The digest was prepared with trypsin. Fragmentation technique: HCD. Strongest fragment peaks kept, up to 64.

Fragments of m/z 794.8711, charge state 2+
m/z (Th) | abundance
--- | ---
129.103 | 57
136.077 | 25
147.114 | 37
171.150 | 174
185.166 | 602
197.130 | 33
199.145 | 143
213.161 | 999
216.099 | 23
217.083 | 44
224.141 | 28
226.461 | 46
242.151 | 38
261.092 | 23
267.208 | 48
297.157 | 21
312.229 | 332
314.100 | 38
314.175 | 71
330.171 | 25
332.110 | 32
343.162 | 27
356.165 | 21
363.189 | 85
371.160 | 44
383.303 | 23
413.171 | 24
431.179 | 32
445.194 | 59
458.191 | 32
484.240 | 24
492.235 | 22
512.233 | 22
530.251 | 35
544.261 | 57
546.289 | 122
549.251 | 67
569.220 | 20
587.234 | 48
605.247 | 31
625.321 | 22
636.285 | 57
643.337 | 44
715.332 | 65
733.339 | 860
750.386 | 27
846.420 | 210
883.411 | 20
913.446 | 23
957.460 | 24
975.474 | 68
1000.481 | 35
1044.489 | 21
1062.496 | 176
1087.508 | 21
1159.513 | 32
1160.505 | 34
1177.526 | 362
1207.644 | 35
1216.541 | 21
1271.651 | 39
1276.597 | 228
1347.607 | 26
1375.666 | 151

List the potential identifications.
- QLMESSYGFPTNSK: 0.99

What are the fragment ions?
129.103  y1-H2O
136.077  immonium Y
147.114  y1
224.141  b2-H2O
242.151  b2
356.165  b3-NH3
492.235  y9-NH3²⁺
544.261  y10²⁺
546.289  y5
750.386  y7
913.446  y8
1000.481  y9
1087.508  y10
1216.541  y11
1347.607  y12
Likely also present: IVVVDSELPSGESEK (2+, m/z 794.41): b2 213.161, b3 312.229, y3 363.189, y5 549.251, y6 636.285, y7 733.339, y8 846.420, y9 975.474, y10 1062.496, y11 1177.526, y12 1276.597, y13 1375.666